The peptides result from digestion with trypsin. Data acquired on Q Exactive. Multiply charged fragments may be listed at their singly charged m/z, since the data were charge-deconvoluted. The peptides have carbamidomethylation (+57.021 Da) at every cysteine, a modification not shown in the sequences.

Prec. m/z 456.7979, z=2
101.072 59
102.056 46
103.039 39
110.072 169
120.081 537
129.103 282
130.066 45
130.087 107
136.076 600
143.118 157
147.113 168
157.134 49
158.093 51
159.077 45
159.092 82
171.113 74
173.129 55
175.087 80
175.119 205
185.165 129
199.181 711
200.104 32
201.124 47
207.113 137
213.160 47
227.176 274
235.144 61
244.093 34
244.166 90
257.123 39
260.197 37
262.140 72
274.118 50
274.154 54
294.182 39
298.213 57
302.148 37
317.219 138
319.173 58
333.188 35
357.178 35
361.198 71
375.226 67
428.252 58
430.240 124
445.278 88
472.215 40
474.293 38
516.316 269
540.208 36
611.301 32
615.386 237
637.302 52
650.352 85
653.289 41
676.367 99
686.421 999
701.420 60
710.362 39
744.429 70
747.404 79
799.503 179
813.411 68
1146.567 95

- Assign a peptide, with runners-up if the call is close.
  LLAVAQGLK [very strong]

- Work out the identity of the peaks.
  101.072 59 Imm-Q
102.056 46 none
103.039 39 none
110.072 169 none
120.081 537 none
129.103 282 y_1-H2O
130.066 45 none
130.087 107 y_1-NH3
136.076 600 none
143.118 157 int(AV-CO)
147.113 168 y_1
157.134 49 none
158.093 51 none
159.077 45 none
159.092 82 none
171.113 74 int(AV)
173.129 55 none
175.087 80 none
175.119 205 none
185.165 129 none
199.181 711 a_2
200.104 32 int(AQ)
201.124 47 none
207.113 137 none
213.160 47 none
227.176 274 b_2
235.144 61 none
244.093 34 none
244.166 90 none
257.123 39 int(AQG)
260.197 37 y_2
262.140 72 none
274.118 50 none
274.154 54 none
294.182 39 none
298.213 57 b_3
302.148 37 none
317.219 138 y_3
319.173 58 none
333.188 35 none
357.178 35 none
361.198 71 none
375.226 67 none
428.252 58 y_4-NH3
430.240 124 none
445.278 88 y_4
472.215 40 none
474.293 38 none
516.316 269 y_5
540.208 36 none
611.301 32 none
615.386 237 y_6
637.302 52 none
650.352 85 none
653.289 41 none
676.367 99 none
686.421 999 y_7
701.420 60 none
710.362 39 none
744.429 70 none
747.404 79 none
799.503 179 y_8
813.411 68 none
1146.567 95 none